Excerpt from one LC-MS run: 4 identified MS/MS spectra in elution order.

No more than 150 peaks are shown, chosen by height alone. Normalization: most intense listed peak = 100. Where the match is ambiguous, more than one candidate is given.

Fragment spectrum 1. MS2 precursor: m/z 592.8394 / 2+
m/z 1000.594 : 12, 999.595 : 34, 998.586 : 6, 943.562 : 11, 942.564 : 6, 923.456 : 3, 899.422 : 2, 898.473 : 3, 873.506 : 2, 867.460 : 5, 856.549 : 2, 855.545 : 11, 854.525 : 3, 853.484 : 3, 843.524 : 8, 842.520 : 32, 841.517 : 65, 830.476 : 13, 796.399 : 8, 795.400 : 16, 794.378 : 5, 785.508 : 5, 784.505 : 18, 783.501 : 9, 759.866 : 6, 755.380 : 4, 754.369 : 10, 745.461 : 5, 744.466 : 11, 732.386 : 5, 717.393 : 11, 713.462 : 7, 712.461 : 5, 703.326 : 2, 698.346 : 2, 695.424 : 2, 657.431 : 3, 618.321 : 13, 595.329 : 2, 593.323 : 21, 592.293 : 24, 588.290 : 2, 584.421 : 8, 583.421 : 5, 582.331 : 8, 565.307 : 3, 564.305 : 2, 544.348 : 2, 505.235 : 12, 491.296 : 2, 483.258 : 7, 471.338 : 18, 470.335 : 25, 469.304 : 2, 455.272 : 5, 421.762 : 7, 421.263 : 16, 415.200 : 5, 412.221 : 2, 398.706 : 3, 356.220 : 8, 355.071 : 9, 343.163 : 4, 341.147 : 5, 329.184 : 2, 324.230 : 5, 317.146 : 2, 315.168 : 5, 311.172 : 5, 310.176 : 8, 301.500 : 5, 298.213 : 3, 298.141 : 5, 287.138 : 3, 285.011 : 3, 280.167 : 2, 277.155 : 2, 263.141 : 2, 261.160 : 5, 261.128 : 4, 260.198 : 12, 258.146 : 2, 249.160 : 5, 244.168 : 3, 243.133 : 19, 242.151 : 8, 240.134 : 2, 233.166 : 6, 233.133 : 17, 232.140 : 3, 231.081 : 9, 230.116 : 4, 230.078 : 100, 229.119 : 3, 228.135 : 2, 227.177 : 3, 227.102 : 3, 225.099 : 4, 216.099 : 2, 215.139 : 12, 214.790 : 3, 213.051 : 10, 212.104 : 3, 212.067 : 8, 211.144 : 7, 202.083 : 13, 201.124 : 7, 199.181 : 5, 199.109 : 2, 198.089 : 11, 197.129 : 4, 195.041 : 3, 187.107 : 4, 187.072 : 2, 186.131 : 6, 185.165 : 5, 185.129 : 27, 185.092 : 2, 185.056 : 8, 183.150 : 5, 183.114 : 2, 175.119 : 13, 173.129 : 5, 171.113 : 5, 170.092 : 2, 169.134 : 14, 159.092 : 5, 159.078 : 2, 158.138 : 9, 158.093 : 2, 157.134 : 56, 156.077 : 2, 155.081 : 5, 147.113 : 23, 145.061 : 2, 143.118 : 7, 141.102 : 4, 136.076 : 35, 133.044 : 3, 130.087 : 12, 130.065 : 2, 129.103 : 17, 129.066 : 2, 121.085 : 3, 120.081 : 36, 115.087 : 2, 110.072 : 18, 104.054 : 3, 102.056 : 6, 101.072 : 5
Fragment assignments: 230.078 = b2, 841.517 = y8, 842.520 = y8 iso1, 147.113 = y1, 129.103 = y1-18, 421.263 = y8^2+, 202.083 = a2, 260.198 = y2, 130.087 = y1-17, 744.466 = y7, 754.369 = b7, 213.051 = b2-17, 231.081 = b2 iso1, 212.067 = b2-18, 843.524 = y8 iso2, 483.258 = internal PSLNA, 421.762 = y8^2+ iso1, 315.168 = a3, 343.163 = b3, 657.431 = y6, 544.348 = y5, 412.221 = internal NLPS
Assignment: DNLPSLNAVLK with an M+1 precursor
Reliability: 99%
Not ruled out: none in contention

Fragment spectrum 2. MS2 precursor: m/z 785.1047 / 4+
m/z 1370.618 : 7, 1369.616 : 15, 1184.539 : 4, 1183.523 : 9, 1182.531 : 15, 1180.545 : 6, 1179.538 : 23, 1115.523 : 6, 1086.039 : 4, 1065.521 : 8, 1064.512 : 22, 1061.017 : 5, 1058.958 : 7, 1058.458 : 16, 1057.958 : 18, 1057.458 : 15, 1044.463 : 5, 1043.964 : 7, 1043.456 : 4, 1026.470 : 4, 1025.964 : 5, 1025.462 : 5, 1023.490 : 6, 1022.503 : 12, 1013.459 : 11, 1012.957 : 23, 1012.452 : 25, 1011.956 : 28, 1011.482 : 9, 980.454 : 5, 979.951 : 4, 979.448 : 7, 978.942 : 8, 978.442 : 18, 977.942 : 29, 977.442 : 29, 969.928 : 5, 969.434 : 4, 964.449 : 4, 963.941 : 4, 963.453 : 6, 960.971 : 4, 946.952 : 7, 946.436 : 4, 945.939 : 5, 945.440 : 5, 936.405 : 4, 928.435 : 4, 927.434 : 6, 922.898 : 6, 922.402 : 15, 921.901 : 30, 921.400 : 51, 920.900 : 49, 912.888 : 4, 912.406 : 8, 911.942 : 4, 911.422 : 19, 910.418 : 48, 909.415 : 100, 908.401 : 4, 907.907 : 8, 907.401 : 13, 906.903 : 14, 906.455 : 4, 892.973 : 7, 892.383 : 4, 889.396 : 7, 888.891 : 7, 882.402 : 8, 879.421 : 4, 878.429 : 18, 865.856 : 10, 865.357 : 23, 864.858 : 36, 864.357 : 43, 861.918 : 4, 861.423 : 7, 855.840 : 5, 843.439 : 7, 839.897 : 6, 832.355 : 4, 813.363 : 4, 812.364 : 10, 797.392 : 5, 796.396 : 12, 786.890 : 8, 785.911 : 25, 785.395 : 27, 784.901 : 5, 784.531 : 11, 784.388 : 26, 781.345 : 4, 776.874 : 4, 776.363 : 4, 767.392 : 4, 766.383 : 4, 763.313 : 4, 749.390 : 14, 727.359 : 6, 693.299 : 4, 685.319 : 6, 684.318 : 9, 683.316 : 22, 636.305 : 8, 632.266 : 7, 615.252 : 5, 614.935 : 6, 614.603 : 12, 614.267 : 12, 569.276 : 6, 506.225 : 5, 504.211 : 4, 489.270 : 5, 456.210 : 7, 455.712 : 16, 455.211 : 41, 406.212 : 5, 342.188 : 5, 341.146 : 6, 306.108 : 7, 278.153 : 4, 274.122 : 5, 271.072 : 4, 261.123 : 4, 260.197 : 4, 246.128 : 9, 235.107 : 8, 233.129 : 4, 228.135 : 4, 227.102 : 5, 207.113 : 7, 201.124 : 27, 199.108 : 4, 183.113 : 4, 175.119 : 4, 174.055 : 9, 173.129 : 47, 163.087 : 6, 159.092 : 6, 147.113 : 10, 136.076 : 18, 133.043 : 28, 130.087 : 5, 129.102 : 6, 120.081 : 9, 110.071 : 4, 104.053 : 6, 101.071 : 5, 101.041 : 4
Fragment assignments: 909.415 = y7, 921.400 = b15^2+ iso1, 920.900 = b15^2+, 910.418 = y7 iso1, 864.357 = b14^2+, 455.211 = y7^2+, 864.858 = b14^2+ iso1, 921.901 = b15^2+ iso2, 977.442 = b16^2+, 977.942 = b16^2+ iso1, 133.043 = C(cam) immonium, 865.357 = b14^2+ iso2, 683.316 = b6, 911.422 = y7 iso2, 978.442 = b16^2+ iso2, 136.076 = Y immonium, 1057.958 = b17^2+ iso1, 1058.458 = b17^2+ iso2, 455.712 = y7^2+ iso1, 1182.531 = y9, 1057.458 = b17^2+, 922.402 = b15^2+ iso3, 1022.503 = y8, 614.267 = b15^3+, 614.603 = b15^3+ iso1, 796.396 = b7, 147.113 = y1, 865.856 = b14^2+ iso3, 812.364 = y6, 684.318 = b6 iso1, 246.128 = internal LC[Carbamidomethyl]-28, 978.942 = b16^2+ iso3, 1058.958 = b17^2+ iso3, 632.266 = internal PENYQ, 456.210 = y7^2+ iso2, 129.102 = y1-18, 614.935 = b15^3+ iso2, 163.087 = b3-17^2+, 569.276 = y4, 341.146 = internal PEN, 927.434 = b8, 104.053 = M immonium, 685.319 = b6 iso2, 797.392 = b7 iso1, 130.087 = y1-17, 406.212 = y3, 101.071 = Q immonium, 227.102 = internal PE, 342.188 = b3, 274.122 = internal LC[Carbamidomethyl], 855.840 = b14-17^2+, 813.363 = y6 iso1, 928.435 = b8 iso1, 504.211 = internal PENY, 110.071 = H immonium, 763.313 = internal PENYQM, 228.135 = internal NL, 278.153 = y2, 892.383 = y7-17, 199.108 = internal PE-28
Assignment: NARPEDLMNM[Oxidation]QHC[Carbamidomethyl]NLLC[Carbamidomethyl]LPENYQMK with an M+2 precursor
Reliability: 95%
Not ruled out: none in contention

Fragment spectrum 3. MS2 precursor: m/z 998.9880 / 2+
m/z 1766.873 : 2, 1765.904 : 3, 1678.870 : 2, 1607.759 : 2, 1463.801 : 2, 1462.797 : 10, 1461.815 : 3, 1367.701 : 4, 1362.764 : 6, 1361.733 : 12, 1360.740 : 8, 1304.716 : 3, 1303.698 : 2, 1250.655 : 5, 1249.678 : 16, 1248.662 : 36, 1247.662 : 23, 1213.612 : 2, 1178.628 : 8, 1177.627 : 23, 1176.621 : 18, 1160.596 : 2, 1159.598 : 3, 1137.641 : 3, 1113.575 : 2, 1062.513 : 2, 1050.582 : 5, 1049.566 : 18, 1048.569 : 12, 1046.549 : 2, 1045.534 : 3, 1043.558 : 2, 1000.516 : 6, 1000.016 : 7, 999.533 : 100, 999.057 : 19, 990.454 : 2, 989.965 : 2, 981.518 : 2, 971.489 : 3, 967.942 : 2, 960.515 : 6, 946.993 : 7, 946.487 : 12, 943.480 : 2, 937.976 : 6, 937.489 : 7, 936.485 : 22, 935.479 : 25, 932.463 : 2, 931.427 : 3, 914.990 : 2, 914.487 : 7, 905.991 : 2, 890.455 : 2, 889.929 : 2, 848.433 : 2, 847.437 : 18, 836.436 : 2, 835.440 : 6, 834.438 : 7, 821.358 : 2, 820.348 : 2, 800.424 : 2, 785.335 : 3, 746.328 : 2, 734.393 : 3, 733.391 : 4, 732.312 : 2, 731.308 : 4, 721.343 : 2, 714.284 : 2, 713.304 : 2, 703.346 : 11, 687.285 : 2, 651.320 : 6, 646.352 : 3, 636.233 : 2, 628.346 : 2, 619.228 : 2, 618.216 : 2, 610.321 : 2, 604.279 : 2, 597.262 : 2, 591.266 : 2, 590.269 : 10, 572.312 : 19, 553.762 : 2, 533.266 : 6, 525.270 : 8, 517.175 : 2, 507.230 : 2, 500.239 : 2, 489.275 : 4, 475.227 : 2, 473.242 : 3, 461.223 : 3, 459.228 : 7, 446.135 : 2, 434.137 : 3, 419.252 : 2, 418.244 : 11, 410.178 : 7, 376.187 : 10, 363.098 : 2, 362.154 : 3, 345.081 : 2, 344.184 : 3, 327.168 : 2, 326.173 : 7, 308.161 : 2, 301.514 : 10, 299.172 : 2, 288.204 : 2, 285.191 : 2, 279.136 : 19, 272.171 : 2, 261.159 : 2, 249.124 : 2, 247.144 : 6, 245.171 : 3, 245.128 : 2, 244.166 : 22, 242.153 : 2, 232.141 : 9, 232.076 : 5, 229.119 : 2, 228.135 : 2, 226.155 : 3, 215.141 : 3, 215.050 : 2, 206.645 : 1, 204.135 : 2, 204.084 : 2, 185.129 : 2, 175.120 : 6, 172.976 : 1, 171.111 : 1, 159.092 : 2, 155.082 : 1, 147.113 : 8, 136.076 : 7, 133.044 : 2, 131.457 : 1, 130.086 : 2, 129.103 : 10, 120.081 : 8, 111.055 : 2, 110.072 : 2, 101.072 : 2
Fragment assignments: 1248.662 = y12 iso1, 935.479 = y9, 1177.627 = y11 iso1, 1247.662 = y12, 936.485 = y9 iso1, 1176.621 = y11, 1049.566 = y10 iso1, 1048.569 = y10, 1361.733 = y13 iso1, 418.244 = y4, 232.141 = y2, 1360.740 = y13, 1178.628 = y11 iso2, 937.489 = y9 iso2, 834.438 = y8, 835.440 = y8 iso1, 533.266 = y5, 175.120 = y1, 232.076 = b2, 733.391 = y7, 731.308 = b7-18, 734.393 = y7 iso1, 1461.815 = y14, 646.352 = y6, 434.137 = b4, 1159.598 = y11-17, 628.346 = y6-18, 989.965 = precursor-17^2+, 820.348 = b8, 1160.596 = y11-17 iso1, 133.044 = C(cam) immonium, 363.098 = internal C[Carbamidomethyl]SD, 517.175 = b5-18, 732.312 = b7-18 iso1, 618.216 = b6-18, 101.072 = Q immonium, 204.084 = a2, 821.358 = b8 iso1, 636.233 = b6, 836.436 = y8 iso2
Assignment: AC[Carbamidomethyl]SDTTLAQITTSLDSVGR with an M+1 precursor
Reliability: 99%
Not ruled out: none in contention

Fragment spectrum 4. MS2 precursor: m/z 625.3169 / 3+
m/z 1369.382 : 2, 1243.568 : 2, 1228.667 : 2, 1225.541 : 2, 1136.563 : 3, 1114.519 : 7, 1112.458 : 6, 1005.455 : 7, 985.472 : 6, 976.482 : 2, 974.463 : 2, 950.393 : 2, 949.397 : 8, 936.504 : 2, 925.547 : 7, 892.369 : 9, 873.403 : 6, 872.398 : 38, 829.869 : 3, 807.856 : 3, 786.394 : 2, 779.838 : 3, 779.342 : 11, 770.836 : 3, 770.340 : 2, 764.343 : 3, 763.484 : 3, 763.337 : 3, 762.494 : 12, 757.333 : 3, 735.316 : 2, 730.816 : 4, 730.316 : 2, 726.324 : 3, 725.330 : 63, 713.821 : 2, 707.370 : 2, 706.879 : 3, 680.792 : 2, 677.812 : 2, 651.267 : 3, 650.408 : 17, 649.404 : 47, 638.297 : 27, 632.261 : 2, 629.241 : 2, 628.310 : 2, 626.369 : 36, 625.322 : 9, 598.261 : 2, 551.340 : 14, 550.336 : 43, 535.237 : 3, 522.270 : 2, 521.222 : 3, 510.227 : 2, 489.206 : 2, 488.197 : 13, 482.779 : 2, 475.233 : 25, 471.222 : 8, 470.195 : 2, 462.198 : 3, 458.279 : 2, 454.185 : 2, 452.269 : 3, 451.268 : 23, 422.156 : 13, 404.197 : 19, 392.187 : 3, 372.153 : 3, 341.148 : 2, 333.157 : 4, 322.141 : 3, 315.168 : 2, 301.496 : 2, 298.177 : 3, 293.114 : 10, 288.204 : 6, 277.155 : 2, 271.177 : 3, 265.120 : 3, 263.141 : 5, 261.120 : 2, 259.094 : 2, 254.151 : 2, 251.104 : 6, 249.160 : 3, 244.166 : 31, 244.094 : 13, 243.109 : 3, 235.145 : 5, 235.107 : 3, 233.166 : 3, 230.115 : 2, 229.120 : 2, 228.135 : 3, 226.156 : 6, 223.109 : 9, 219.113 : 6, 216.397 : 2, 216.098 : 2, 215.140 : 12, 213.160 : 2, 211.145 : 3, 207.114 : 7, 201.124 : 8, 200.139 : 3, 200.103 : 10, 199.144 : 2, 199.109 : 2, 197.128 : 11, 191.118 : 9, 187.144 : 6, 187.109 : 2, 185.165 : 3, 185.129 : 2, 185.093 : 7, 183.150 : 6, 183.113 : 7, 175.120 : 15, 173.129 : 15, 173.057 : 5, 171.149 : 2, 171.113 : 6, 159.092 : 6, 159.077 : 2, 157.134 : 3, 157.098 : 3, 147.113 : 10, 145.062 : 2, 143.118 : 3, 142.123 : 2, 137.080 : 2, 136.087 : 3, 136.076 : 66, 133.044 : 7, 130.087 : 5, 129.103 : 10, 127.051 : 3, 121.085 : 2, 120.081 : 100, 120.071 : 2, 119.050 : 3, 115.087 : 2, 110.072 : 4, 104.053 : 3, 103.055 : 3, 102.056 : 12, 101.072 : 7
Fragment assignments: 120.081 = F immonium, 136.076 = Y immonium, 649.404 = y5, 550.336 = y4, 451.268 = y3, 650.408 = y5 iso1, 175.120 = y1, 551.340 = y4 iso1, 488.197 = internal PSTSD, 762.494 = y6, 102.056 = E immonium, 191.118 = a2, 625.322 = precursor^3+, 949.397 = b9, 925.547 = y7, 288.204 = y2, 1112.458 = b10, 219.113 = b2, 333.157 = b3, 462.198 = b4, 452.269 = y3 iso1, 271.177 = y2-17, 706.879 = y12^2+, 651.267 = internal PSTSDY, 121.085 = F immonium iso1, 1225.541 = b11, 137.080 = Y immonium iso1, 950.393 = b9 iso1, 1228.667 = y10, 341.148 = internal NEP
Assignment: AFNEPSTSDYLVVYLR
Reliability: 99%
Not ruled out: none in contention

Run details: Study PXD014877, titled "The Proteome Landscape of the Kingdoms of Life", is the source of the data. Digestion protease: trypsin. The mass spectrometer used was Q Exactive, with HCD as the fragmentation method.